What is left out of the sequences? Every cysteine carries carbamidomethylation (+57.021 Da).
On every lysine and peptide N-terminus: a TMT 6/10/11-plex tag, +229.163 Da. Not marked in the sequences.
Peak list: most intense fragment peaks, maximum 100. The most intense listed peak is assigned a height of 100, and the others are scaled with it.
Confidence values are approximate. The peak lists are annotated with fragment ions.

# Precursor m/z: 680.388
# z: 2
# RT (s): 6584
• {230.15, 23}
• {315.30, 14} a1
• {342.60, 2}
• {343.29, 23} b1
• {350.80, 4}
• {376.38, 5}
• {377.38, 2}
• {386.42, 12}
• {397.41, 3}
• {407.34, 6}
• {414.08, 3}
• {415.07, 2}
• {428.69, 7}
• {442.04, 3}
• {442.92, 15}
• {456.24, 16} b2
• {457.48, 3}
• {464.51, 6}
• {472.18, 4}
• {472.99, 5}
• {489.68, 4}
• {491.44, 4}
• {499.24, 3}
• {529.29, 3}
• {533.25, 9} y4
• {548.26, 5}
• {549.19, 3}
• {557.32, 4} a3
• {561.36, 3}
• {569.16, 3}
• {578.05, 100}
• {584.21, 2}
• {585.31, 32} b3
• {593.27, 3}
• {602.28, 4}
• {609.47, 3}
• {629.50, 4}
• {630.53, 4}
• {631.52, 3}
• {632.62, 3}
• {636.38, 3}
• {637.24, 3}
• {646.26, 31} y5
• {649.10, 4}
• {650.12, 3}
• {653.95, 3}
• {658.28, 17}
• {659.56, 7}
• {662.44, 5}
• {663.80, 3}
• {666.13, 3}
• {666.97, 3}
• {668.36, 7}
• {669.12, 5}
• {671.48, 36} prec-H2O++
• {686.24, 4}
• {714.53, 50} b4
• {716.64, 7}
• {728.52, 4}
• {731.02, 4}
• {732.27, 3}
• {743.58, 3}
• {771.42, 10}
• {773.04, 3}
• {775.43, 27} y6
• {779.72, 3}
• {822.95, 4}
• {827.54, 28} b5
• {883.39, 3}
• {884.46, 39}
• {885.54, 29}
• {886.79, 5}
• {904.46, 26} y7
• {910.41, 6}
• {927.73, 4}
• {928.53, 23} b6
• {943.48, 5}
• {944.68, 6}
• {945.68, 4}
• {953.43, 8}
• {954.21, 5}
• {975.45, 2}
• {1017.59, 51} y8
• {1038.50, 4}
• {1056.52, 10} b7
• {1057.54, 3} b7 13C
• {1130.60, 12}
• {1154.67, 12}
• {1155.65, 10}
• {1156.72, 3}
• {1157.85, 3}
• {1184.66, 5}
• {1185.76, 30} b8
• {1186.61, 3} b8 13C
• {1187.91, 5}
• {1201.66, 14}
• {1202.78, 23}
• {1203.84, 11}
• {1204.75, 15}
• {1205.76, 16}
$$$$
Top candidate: LLEELTQER
Certainty: firm
Could also be: none close
Mods: only the fixed ones; Molecular formula: C56[13C]4H103N14[15N]O20; Calculated monoisotopic mass: 1358.7608 Da; Intensity explained: 40%; Bonds covered: 8 of 8; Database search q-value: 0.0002; Protein: IQ motif (PAPYR_3025, A0ABQ8UNM7); Organism: Paratrimastix pyriformis; Stretches of unproven order: none

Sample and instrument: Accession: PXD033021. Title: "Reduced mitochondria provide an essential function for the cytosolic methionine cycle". Sample organism: Paratrimastix pyriformis. Conditions of this sample: material: cells; tmt channels: differential centrifugation subcellular fractions (LOPIT). Protease: trypsin. Fragmentation by CID; spectra measured on Orbitrap Fusion. Fragment masses are of low resolution, good to about 0.5 m/z.